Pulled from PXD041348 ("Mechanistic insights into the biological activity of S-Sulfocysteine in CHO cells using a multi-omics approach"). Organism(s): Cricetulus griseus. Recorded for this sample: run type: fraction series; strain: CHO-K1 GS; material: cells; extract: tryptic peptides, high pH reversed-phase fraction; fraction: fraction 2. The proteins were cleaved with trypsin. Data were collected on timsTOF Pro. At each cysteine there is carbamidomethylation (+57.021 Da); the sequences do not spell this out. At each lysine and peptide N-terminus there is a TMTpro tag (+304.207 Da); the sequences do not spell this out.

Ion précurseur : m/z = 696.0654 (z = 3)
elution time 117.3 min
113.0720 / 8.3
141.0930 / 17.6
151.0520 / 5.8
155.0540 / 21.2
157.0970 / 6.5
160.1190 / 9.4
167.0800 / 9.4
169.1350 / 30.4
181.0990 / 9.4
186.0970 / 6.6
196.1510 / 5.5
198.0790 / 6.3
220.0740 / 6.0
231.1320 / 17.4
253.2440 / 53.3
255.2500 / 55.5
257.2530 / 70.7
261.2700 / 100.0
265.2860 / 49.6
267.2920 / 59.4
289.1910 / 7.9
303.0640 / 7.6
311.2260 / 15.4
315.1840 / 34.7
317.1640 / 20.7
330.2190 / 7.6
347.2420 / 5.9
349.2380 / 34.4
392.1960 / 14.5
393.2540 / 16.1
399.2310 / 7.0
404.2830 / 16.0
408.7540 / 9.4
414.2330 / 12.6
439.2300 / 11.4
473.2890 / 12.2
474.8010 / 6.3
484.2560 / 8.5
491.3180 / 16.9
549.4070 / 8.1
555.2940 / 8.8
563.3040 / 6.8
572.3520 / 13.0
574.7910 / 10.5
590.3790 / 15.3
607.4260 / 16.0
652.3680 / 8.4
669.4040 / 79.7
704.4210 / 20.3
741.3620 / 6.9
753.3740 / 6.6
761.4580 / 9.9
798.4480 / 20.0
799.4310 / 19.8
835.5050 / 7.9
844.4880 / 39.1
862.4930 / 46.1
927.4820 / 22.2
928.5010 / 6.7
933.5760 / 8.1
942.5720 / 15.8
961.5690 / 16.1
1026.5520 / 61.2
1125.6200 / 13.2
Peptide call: VSVNGTVVVEEPVGQLR, very strong, 99%
Elemental formula: C85[13C]7H157N23[15N]2O29
Monoisotopic mass: 2085.1755 Da
Mass error: -0.5 ppm
Matched intensity: 32%
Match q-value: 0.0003
Measured neutral mass: 2085.174 Da
Peaks accounted for: 669.4040: y6; 1026.5520: y9; 862.4930: b6; 844.4880: b6-H2O; 927.4820: y8; 704.4210: b4; 798.4480: y7; 491.3180: b2; 961.5690: b7; 404.2830: b1; 590.3790: b3; 1125.6200: y10; 572.3520: y5; 473.2890: y4; 761.4580: b5; 652.3680: y6-NH3; 399.2310: y3-NH3